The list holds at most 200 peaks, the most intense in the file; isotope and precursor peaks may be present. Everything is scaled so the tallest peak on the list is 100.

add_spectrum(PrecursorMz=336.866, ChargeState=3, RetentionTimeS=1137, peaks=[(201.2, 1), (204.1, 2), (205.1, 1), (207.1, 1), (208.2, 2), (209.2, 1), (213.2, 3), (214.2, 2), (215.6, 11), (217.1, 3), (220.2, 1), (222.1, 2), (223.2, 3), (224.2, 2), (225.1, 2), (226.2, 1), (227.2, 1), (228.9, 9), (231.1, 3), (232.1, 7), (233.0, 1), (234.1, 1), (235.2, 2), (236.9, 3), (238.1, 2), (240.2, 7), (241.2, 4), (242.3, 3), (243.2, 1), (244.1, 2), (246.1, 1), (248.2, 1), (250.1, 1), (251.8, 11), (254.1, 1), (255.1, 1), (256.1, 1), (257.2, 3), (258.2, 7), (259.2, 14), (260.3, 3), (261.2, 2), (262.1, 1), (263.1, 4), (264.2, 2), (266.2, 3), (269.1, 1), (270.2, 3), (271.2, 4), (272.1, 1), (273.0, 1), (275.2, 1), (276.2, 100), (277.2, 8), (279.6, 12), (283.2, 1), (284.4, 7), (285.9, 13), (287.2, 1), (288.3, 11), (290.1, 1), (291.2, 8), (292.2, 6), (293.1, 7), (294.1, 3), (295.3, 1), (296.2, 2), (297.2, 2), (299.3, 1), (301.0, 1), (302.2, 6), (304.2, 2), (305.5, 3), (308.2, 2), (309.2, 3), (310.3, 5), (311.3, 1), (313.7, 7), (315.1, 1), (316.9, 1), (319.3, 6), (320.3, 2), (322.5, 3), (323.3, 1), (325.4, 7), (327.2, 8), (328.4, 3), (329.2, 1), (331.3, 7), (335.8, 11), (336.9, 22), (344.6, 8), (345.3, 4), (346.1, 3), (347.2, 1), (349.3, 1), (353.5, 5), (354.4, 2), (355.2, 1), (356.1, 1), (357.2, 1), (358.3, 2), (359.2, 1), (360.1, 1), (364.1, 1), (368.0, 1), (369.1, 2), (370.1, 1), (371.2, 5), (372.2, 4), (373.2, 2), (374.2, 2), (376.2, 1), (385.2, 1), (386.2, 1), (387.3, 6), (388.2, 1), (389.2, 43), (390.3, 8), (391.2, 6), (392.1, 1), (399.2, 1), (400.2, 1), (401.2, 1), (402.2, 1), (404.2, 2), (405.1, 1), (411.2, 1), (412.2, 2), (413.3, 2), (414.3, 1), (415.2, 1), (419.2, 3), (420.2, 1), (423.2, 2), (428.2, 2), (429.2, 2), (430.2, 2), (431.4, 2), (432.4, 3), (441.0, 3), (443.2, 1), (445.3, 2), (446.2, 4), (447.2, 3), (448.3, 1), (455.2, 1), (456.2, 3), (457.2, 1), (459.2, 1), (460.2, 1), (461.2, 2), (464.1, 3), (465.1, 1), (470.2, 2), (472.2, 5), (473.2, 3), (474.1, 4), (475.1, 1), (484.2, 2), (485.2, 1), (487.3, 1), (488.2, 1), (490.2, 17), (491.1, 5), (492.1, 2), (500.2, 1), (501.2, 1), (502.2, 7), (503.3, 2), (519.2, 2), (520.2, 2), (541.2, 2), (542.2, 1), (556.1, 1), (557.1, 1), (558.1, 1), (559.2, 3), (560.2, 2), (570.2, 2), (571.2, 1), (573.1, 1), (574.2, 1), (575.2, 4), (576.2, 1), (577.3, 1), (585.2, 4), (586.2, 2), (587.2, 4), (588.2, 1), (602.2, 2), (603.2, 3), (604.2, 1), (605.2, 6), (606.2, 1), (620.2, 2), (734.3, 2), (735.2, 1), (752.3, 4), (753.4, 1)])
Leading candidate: KKFDTLTR [very strong]
Modified residues: none; Monoisotopic mass: 1007.5764 Da; Intensity explained: 26%; Cleavages seen: 4 of 7; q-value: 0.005; Protein: DEAD-box ATP-dependent RNA helicase CshA (cshA, P96614); Species: Bacillus subtilis; Neutral mass: 1007.576 Da
Peak assignments:
* 276.2 = y2
* 389.2 = y3
* 490.2 = y4
* 259.2 = y2-NH3
* 390.3 = y3 isotope
* 491.1 = y4 isotope
* 257.2 = b2

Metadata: Sample species: Bacillus subtilis subsp. subtilis NCIB 3610 = ATCC 6051 = DSM 10. Cell pellets lysed in 6 M guanidine HCl with heating, methanol precipitation, reduction/alkylation (TCEP/CAA) in urea, overnight trypsin digestion, Strata-X desalting; peptides analysed by nanoLC-MS/MS on Orbitrap instruments. Conditions of this sample: strain: NCIB 3610; material: pellicle biofilm cells; time: 28 h. Digestion of the proteins employed trypsin. Precursor fragmentation: HCD. Fragment tolerance: 0.5 m/z.